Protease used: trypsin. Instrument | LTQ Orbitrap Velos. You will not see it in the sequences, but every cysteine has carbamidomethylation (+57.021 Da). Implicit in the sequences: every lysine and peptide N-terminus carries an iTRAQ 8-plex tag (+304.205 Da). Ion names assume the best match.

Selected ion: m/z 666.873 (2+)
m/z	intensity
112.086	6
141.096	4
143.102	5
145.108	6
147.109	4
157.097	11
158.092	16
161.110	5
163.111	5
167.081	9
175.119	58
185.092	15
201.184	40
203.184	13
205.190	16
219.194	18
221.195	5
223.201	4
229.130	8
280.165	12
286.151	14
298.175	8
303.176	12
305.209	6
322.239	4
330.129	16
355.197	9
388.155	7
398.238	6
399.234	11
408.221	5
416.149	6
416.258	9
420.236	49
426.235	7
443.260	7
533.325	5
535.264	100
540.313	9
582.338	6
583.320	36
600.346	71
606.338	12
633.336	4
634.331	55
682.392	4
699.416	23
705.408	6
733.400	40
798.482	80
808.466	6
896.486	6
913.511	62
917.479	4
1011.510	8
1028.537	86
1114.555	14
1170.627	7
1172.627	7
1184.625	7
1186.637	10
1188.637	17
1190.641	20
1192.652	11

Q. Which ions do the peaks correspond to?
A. 175.119 (y1) | 303.176 (y3) | 416.258 (y4) | 600.346 (y6) | 699.416 (y7) | 798.482 (y8) | 913.511 (y9) | 420.236 (b1) | 535.264 (b2) | 634.331 (b3) | 733.400 (b4) | 917.479 (b6) | 158.092 (y1-NH3) | 229.130 (y2-NH3) | 286.151 (y3-NH3) | 399.234 (y4-NH3) | 582.338 (y6-H2O) | 583.320 (y6-NH3) | 682.392 (y7-NH3) | 896.486 (y9-NH3) | 606.338 (a3) | 705.408 (a4) | 157.097 (PS-CO internal) | 167.081 (PS-H2O internal) | 185.092 (PS internal) | 280.165 (PSL-H2O internal) | 298.175 (PSL internal) | 355.197 (PSLG internal) | 426.235 (PSLGA internal) | 112.086 (Imm-R-NH3) | 305.209 (tag ion)

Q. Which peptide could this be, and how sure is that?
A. DN[Deamidated]VVPSLGAR
Reliability: confident

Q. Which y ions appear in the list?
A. y1, y3, y4, y6, y7, y8 and y9.

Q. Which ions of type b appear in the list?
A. b1, b2, b3, b4 and b6.